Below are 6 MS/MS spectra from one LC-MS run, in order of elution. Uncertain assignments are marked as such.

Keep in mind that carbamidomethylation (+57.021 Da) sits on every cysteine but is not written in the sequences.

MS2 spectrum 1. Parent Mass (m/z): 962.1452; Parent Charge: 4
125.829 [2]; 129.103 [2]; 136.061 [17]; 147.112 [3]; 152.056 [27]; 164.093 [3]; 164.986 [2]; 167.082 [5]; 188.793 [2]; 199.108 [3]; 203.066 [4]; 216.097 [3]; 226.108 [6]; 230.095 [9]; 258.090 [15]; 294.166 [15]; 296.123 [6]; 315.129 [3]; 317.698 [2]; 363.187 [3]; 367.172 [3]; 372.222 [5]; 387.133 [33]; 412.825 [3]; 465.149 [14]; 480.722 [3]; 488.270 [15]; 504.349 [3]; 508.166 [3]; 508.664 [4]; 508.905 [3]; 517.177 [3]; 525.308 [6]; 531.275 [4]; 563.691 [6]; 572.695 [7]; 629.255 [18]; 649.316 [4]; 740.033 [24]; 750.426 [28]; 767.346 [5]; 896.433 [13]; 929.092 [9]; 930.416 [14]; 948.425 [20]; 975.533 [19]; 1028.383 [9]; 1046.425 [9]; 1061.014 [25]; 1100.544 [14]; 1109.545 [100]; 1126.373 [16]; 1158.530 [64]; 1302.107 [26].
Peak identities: y1+ = 147.112; y4+ = 525.308; y6+ = 750.426; y8+ = 975.533; y8++ = 488.270; y21++ = 1158.530; b2+ = 294.166; b7++ = 465.149; b8++ = 508.664; b9++ = 572.695; y1-H2O+ = 129.103; y20-H3PO4++ = 1061.014; y21-H3PO4++ = 1109.545; b3-H3PO4+ = 363.187; b5-H3PO4+ = 629.255; b5-H3PO4++ = 315.129; b9-H2O+ = 1126.373; b9-H2O++ = 563.691; SD internal = 203.066; SQ internal = 216.097; PC-CO internal = 230.095; PC internal = 258.090; PCE internal = 387.133
ID: RHS[Phospho]S[Phospho]VSDSQPCEPPSVGTEYSQGAS[Phospho]PQPQHQLK
Conf.: weak
Other possibilities: RHS[Phospho]S[Phospho]VSDSQPCEPPSVGTEYS[Phospho]QGASPQPQHQLK (very weak); RHS[Phospho]S[Phospho]VSDSQPCEPPS[Phospho]VGTEYSQGASPQPQHQLK (very weak); RHS[Phospho]SVS[Phospho]DSQPCEPPSVGTEYSQGAS[Phospho]PQPQHQLK (very weak)
These differ only in where the modification sits.

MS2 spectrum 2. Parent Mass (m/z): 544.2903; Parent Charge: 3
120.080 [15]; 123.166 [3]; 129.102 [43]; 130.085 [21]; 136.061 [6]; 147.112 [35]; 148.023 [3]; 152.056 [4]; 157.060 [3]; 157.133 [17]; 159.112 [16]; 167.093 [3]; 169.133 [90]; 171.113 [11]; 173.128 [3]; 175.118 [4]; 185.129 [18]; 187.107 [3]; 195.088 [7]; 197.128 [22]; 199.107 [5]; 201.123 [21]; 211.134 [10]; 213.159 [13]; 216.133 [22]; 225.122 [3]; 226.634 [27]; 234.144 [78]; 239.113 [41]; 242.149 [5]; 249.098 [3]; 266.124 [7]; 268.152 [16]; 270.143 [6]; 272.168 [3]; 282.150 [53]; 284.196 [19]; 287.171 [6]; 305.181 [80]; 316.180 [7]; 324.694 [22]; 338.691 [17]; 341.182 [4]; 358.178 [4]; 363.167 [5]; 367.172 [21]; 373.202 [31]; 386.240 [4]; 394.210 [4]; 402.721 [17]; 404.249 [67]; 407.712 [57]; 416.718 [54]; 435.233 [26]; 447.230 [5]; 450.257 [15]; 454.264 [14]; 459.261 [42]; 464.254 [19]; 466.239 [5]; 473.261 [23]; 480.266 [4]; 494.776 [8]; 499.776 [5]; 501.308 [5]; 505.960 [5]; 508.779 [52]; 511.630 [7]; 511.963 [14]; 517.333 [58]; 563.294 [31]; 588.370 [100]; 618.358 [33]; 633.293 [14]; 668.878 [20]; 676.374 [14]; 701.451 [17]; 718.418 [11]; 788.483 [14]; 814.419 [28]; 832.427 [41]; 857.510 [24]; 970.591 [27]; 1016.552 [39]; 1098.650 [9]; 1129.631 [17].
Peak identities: y1+ = 147.112; y2+ = 234.144; y3+ = 305.181; y4+ = 404.249; y5+ = 517.333; y6+ = 588.370; y7+ = 701.451; y8+ = 788.483; b2+ = 197.128; b4+ = 435.233; b5+ = 563.294; b5++ = 282.150; b6+ = 676.374; b6++ = 338.691; y1-H2O+ = 129.102; y1-NH3+ = 130.085; y2-H2O+ = 216.133; y3-H2O+ = 287.171; y4-H2O+ = 386.240; y9-H3PO4+ = 857.510; y10-H3PO4+ = 970.591; y11-H3PO4+ = 1098.650; y12-H3PO4++ = 618.358; y13-H3PO4++ = 668.878; y14-H3PO4++ = 718.418; b7-H3PO4++ = 373.202; b8-H3PO4+ = 832.427; b8-H3PO4++ = 416.718; b9-H3PO4++ = 473.261; b10-H3PO4+ = 1016.552; b10-H3PO4++ = 508.779; b11-H3PO4+ = 1129.631; a2+ = 169.133; p-H3PO4+++ = 511.630; LA-CO internal = 157.133; VA internal = 171.113; VT-CO internal = 173.128; LA internal = 185.129; VT internal = 201.123; LV internal = 213.159; TH internal = 239.113; QL internal = 242.149; HQ internal = 266.124; ALV internal = 284.196; THQ internal = 367.172; VTHQ internal = 466.239
ID: PVTHQLS[Phospho]SLALVASK
Conf.: very strong
Backbone bonds with an ion: 12 of 14; From protein: GEM-interacting protein (GMIP, Q9P107); Taxon: Homo sapiens

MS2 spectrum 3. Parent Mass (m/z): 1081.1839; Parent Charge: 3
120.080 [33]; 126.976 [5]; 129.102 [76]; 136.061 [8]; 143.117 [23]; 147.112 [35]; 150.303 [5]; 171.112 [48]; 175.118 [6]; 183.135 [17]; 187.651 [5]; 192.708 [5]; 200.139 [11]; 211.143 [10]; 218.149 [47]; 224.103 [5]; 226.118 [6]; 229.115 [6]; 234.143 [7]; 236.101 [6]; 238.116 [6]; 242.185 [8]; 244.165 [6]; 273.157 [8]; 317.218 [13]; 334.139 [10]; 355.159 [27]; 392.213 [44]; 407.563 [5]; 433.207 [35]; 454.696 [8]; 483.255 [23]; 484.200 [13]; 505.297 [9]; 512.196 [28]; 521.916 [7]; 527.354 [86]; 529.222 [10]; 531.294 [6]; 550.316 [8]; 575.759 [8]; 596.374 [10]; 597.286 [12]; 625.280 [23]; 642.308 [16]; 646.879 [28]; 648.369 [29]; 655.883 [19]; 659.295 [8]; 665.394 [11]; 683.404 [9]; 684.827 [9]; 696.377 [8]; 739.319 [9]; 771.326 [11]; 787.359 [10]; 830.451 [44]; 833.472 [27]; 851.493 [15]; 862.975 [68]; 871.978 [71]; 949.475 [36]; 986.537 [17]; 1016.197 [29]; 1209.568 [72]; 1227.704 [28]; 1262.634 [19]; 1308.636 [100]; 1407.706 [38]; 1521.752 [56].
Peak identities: y1+ = 147.112; y2+ = 218.149; y3+ = 317.218; y5+ = 527.354; y9+ = 949.475; b2+ = 171.112; b4+ = 433.207; b6+ = 659.295; b7+ = 787.359; y1-H2O+ = 129.102; y2-H2O+ = 200.139; y6-H3PO4+ = 596.374; y7-H3PO4+ = 683.404; y9-H3PO4+ = 851.493; b16-H3PO4++ = 871.978; a2+ = 143.117; AFD internal = 334.139; PEQ internal = 355.159; PEQK internal = 483.255; imm(F) = 120.080
ID: VAFDPEQKPLHGVLKT[Phospho]PTSS[Phospho]PASS[Phospho]PLVAK
Conf.: moderate
Other possibilities: VAFDPEQKPLHGVLKT[Phospho]PTS[Phospho]SPASS[Phospho]PLVAK (very weak); VAFDPEQKPLHGVLKT[Phospho]PT[Phospho]SSPASS[Phospho]PLVAK (very weak); VAFDPEQKPLHGVLKT[Phospho]PTSS[Phospho]PAS[Phospho]SPLVAK (very weak)
These differ only in where the modification sits.
From protein: Ribosomal RNA processing protein 1 homolog B (RRP1B, Q14684); Taxon: Homo sapiens

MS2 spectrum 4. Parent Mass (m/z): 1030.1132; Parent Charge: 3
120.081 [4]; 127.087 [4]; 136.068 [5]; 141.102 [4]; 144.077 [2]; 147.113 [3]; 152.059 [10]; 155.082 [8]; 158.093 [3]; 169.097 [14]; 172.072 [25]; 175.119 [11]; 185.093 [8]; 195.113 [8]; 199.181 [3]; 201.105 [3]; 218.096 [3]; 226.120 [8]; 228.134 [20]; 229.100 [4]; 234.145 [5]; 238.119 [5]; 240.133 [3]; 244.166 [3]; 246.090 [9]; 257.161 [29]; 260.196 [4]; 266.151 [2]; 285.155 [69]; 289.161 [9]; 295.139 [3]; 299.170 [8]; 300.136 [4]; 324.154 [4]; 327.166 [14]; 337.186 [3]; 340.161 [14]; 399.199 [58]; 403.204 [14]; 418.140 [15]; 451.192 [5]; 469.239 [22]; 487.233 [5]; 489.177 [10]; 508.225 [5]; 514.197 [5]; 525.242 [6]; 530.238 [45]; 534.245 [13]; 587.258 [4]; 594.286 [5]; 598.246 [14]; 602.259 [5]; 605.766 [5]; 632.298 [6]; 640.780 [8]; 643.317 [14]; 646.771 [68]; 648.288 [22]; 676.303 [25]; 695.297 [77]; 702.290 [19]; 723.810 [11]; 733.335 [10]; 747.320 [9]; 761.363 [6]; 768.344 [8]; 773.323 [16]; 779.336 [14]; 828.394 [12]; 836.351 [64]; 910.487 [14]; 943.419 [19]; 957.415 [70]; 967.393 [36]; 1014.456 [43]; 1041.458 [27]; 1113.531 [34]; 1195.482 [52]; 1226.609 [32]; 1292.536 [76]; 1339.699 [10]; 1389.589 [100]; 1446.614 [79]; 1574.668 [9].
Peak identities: y1+ = 175.119; y2+ = 289.161; y3+ = 403.204; y4+ = 534.245; y5+ = 648.288; y6+ = 779.336; y7+ = 836.351; y8+ = 967.393; y10+ = 1195.482; y10++ = 598.246; y11+ = 1292.536; y11++ = 646.771; y12+ = 1389.589; y12++ = 695.297; y13+ = 1446.614; y13++ = 723.810; y14+ = 1574.668; y18++ = 957.415; y20++ = 1041.458; b2+ = 172.072; b3+ = 285.155; b4+ = 399.199; b5+ = 530.238; b6+ = 587.258; b7+ = 702.290; b8+ = 773.323; y1-NH3+ = 158.093; a2+ = 144.077; a3+ = 257.161; GP-CO internal = 127.087; PA-CO internal = 141.102; GP internal = 155.082; PA internal = 169.097; SP internal = 185.093; PP internal = 195.113; PM-CO internal = 201.105; NM-CO internal = 218.096; PAG internal = 226.120; IN internal = 228.134; PM internal = 229.100; APA internal = 240.133; NM internal = 246.090; PAP internal = 266.151; AIN internal = 299.170; PAPA internal = 337.186; PAGN internal = 340.161; NMGD internal = 418.140; PAGNQG internal = 525.242; imm(F) = 120.081
ID: [Carbamyl]-GAINMGDAFSPAPAGNQGPPPMMGMNMNNR
Conf.: strong
Backbone bonds with an ion: 22 of 29; From protein: Paraspeckle component 1 (PSPC1, Q8WXF1); Taxon: Homo sapiens

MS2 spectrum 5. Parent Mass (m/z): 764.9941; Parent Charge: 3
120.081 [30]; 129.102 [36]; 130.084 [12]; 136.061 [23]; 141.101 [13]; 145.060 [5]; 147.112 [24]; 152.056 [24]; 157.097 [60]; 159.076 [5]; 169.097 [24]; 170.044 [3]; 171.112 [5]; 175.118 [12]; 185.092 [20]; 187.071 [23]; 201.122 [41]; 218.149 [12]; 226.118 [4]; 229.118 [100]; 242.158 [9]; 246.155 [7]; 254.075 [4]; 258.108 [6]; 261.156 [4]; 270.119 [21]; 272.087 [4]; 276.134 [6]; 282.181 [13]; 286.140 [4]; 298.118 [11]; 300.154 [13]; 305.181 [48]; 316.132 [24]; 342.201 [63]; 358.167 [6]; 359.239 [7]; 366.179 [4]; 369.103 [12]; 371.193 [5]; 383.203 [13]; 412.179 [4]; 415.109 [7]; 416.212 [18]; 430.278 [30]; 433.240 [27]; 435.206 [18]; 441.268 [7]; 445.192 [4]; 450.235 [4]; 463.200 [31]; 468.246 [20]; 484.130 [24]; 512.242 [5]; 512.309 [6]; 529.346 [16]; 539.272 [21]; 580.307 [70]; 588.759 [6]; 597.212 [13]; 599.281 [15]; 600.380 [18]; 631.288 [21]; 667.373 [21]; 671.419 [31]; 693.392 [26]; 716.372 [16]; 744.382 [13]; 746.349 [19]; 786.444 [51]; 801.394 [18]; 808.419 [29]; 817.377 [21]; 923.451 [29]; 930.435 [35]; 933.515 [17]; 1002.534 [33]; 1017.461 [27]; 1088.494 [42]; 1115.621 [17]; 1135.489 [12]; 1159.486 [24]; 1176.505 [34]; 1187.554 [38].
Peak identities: y1+ = 147.112; y2+ = 218.149; y3+ = 305.181; y4+ = 433.240; y5+ = 580.307; y6+ = 693.392; y7+ = 808.419; y8+ = 923.451; b2+ = 185.092; b3+ = 316.132; b4+ = 463.200; b6+ = 631.288; b8+ = 801.394; b9+ = 930.435; y1-H2O+ = 129.102; y1-NH3+ = 130.084; y2-NH3+ = 201.122; y4-NH3+ = 416.212; b3-H2O+ = 298.118; b4-H2O+ = 445.192; a2+ = 157.097; a4+ = 435.206; GEA internal = 258.108; PAL internal = 282.181; LGE internal = 300.154; ALGE internal = 371.193; PALGE internal = 468.246; imm(F) = 120.081
ID: SPMFPALGEAS[Phospho]SDDDLFQSAK
Conf.: weak
Other possibilities: SPMFPALGEASS[Phospho]DDDLFQSAK (weak)
These differ only in where the modification sits.

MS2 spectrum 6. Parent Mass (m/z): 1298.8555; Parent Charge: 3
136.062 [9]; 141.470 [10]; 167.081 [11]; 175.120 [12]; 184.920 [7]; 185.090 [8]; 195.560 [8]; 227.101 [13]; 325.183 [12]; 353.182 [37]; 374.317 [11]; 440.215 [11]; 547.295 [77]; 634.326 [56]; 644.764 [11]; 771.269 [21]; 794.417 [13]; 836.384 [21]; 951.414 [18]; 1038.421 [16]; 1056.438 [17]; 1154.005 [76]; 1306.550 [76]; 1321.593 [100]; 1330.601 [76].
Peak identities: y1+ = 175.120; y4+ = 547.295; y5+ = 634.326; y7+ = 836.384; y8+ = 951.414; y11+ = 1306.550; y11-H2O++ = 644.764; y24-H3PO4++ = 1321.593; SP-H2O internal = 167.081; SP internal = 185.090; PE internal = 227.101; PPGT internal = 353.182; PPSSA internal = 440.215
ID: DYSPGDS[Phospho]PPGTPPAS[Phospho]PPSSAWQTFPEEDSDSPQFR as its M+1 isotope
Conf.: very weak
Other possibilities: DYS[Phospho]PGDSPPGTPPAS[Phospho]PPSSAWQTFPEEDSDSPQFR as its M+1 isotope (very weak); DYSPGDS[Phospho]PPGTPPASPPSSAWQT[Phospho]FPEEDSDSPQFR as its M+1 isotope (very weak); DYS[Phospho]PGDSPPGTPPASPPSSAWQT[Phospho]FPEEDSDSPQFR as its M+1 isotope (very weak)
These differ only in where the modification sits.

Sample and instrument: Sample origin: Homo sapiens. Urea lysis, trypsin digestion, Oasis HLB desalting, TiO2 phosphopeptide enrichment; LC-MS/MS on Dionex UltiMate 3000 with Q Exactive Plus, 60 min gradient, data-dependent HCD acquisition. The sample: material: cancer cell line. Protein cleavage by trypsin. Data were collected on Q Exactive Plus.